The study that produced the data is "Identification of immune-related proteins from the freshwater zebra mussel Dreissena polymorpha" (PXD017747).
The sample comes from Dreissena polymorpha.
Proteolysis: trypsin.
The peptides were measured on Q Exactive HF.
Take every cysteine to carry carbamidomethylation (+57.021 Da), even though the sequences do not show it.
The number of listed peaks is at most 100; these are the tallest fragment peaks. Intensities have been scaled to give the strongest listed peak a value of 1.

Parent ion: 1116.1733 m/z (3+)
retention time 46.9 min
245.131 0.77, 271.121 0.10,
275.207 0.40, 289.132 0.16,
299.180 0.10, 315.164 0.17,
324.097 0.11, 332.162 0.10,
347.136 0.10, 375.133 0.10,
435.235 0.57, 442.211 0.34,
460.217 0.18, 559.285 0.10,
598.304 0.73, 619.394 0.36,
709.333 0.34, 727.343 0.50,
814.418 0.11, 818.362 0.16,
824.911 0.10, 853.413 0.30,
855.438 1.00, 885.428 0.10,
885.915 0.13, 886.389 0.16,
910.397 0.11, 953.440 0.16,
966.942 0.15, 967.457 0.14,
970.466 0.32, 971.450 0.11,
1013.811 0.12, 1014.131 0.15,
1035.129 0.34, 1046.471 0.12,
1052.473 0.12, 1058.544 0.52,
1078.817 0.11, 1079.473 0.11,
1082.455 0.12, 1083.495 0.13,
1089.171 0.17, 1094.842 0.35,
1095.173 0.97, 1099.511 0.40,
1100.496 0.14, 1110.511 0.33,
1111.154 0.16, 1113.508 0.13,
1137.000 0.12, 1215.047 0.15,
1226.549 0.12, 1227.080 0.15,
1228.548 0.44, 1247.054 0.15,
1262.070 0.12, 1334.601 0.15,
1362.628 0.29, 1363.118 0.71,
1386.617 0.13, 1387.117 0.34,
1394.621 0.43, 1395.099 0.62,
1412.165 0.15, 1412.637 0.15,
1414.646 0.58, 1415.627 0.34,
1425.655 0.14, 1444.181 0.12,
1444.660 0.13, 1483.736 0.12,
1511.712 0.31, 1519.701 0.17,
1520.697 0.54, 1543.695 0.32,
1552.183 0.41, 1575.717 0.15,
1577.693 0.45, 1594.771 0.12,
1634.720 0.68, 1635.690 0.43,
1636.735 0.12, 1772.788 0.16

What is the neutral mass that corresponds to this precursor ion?
Applying (m/z − 1.00728) × 3 yields 3345.498 Da.

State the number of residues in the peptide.
The peptide has 27 residues.

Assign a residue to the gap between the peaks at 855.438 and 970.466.
For a gap of 115.028, the match is aspartate (D), with residue mass 115.027.

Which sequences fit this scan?
1. LMSQVSNAARPWSM(+15.99)HGYWEEDKEYCKK (firm, 99%)

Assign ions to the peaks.
245.131 b2
275.207 y2
289.132 internal CK
299.180 internal AAR
315.164 internal SQV
332.162 b3
347.136 internal MSQ
435.235 y3
442.211 b4-H2O
460.217 b4
559.285 b5
598.304 y4
709.333 y5-H2O
727.343 y5
855.438 y6
885.428 b16 2+
886.389 y13 2+
953.440 y7-NH3
966.942 b17 2+
970.466 y7
1058.544 b10
1094.842 p-CH4SO 3+
1095.173 p-CH4SO 3+ iso1
1099.511 y8
1110.511 p-NH3 3+
1228.548 y9
1394.621 y22 2+
1414.646 y10
1575.717 b14
1577.693 y11
1634.720 y12

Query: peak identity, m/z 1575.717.
m/z 1575.717 is identified as b14, representing the first 14 residues (LMSQVSNAARPWSM), charge 1+.